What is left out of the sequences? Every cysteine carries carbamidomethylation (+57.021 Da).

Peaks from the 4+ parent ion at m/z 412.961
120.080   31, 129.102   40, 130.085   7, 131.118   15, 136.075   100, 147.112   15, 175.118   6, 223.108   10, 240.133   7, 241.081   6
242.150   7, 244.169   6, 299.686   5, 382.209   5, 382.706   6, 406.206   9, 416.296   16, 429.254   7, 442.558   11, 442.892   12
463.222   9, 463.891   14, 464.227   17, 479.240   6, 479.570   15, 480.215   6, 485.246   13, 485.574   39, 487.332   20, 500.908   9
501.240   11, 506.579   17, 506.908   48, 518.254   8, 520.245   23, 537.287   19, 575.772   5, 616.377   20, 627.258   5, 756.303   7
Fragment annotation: 129.10 is y1-18, 616.38 is y5, 487.33 is y4, 416.30 is y3, 147.11 is y1, 242.15 is b2, 130.09 is y1-17, 244.17 is y4(2+), 575.77 is y9(2+), 299.69 is y5-18(2+), 382.21 is y6(2+)
Proposed sequence: LQEKEEEM(ox)EALRK [confident, 99%]
Chemical formula: C68H117N19O26S; Calculated mass: 1647.8138 Da; Intensity explained: 23%; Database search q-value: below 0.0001; Source protein: Paramyosin (unc-15, P10567); Protein's organism: Caenorhabditis elegans; Observed mass: 1647.815 Da

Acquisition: The biological material was derived from Caenorhabditis elegans. Sample details: material: embryos; treatment: heat stress (26 °C); extract: GFP-Trap immunoprecipitation. Enzyme used for proteolysis: trypsin. Mass spectrometer Orbitrap Exploris 480, fragmentation HCD.